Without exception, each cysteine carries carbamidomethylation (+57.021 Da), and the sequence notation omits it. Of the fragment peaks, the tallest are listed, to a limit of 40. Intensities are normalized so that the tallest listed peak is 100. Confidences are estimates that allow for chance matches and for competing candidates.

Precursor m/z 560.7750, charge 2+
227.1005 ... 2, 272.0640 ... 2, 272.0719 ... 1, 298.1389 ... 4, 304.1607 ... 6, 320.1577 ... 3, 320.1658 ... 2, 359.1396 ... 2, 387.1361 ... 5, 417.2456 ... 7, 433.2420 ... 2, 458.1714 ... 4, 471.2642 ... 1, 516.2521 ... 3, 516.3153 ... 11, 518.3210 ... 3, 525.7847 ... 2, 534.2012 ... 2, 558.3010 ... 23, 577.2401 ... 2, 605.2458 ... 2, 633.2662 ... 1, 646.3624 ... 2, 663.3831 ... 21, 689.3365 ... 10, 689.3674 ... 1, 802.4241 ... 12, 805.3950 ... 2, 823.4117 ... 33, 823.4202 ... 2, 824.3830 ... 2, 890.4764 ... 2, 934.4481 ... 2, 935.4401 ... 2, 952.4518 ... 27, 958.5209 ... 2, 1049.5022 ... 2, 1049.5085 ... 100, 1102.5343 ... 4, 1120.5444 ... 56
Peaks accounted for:
y2: 304.1607
y3: 417.2456
y4: 516.3153
y5: 663.3831
y6: 823.4117
y7: 952.4518
y8: 1049.5085
b3: 298.1389
b4: 458.1714
b5: 605.2458
y5-NH3: 646.3624
y6-H2O: 805.3950
y7-H2O: 934.4481
y7-NH3: 935.4401
y8-H2O++: 516.2521
a5: 577.2401
precursor: 1120.5444
internal PE: 227.1005
internal PEC: 387.1361
internal PECF: 534.2012
internal PECFV: 633.2662
Peptide call: APECFVIER
Certainty: 99%
Alternatives: none found
Modified residues: only the fixed ones | Elemental formula: C49H77N13O15S | Theoretical neutral mass: 1119.5383 Da | Mass error: -2.5 ppm | Explained intensity: 79% | Bonds covered: 7 of 8 | Taxon: Caulobacter vibrioides | Neutral mass: 1119.535 Da | Order taken from the database: E8-R9
Likely interfering peptide: YGVLMPNTAR, charge 2, m/z 561.29; its peaks: b3 320.1577, b4 433.2420, y5 558.3010, y6 689.3365, y7 802.4241

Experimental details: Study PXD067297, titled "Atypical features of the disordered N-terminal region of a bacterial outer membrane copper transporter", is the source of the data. The material is from Caulobacter vibrioides NA1000. The sample: strain: NA1000; medium: PYE. The enzyme used for digestion was trypsin. Which instrument? timsTOF Pro.